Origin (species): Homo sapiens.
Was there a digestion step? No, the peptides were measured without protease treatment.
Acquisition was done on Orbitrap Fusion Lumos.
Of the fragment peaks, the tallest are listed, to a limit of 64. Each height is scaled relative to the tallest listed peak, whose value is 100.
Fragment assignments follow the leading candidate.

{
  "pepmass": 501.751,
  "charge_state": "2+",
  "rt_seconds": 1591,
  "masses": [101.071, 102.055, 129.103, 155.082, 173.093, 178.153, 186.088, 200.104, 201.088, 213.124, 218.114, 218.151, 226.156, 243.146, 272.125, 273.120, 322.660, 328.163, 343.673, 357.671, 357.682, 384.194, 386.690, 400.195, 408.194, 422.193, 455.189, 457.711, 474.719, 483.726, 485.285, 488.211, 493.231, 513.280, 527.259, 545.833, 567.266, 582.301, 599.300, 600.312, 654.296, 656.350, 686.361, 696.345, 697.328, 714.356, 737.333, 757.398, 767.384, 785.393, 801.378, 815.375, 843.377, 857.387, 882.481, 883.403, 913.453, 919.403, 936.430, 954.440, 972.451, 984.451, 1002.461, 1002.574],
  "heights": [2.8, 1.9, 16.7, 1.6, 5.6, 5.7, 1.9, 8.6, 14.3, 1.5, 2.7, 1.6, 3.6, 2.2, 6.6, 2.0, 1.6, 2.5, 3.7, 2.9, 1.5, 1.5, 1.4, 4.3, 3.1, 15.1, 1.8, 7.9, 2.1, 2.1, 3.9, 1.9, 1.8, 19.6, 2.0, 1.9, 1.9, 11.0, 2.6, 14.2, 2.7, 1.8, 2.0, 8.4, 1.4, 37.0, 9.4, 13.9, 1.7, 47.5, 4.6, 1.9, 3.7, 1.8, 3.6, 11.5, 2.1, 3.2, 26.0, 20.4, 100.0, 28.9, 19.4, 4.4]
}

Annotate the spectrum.
- y2 +QA, 218.114
- b3 +REN, 400.195
- b4 +I, 513.280
- b5 +S, 600.312
- b6 +N, 714.356
- b6 2+, 357.682
- b7 +A, 785.393
- b8 +Q, 913.453
- y2-H2O, 200.104
- y2-NH3, 201.088
- y3-NH3, 272.125
- b5-H2O, 582.301
- b6-H2O, 696.345
- b6-NH3, 697.328
- b7-H2O, 767.384
- b7-H2O 2+, 384.194
- a4, 485.285
- a6, 686.361
- a7, 757.398
- int. SNA, 273.120
- imm. Q, 101.071
- imm. E, 102.055

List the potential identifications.
* RENISNAQA (very high)

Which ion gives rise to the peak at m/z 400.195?
m/z 400.195 is assigned as b3, that is, the first 3 residues (REN), charge 1+.

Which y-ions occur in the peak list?
y2.

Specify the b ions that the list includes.
b3, b4, b5, b6, b7 and b8.